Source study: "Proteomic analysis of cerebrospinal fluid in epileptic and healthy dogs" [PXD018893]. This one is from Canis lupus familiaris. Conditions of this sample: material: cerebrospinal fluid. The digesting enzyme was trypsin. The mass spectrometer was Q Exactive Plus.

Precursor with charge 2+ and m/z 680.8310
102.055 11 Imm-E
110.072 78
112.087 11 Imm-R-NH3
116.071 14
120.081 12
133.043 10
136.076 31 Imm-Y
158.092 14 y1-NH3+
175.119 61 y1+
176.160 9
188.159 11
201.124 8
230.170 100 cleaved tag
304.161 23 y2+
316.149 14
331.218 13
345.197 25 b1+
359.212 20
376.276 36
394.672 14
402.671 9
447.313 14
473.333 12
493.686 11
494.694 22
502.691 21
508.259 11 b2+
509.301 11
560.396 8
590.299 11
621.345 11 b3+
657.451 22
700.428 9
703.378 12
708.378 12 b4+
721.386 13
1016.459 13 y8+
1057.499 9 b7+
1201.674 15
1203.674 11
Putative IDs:
- [+229.1629]-N[+0.9840]YLSYGEER (confident, 99%)
Elemental formula: C57[13C]4H90N13[15N]O21; Calculated monoisotopic mass: 1359.6510 Da; Bonds covered: 6 of 8; Residues the ladder does not order: Y5-E7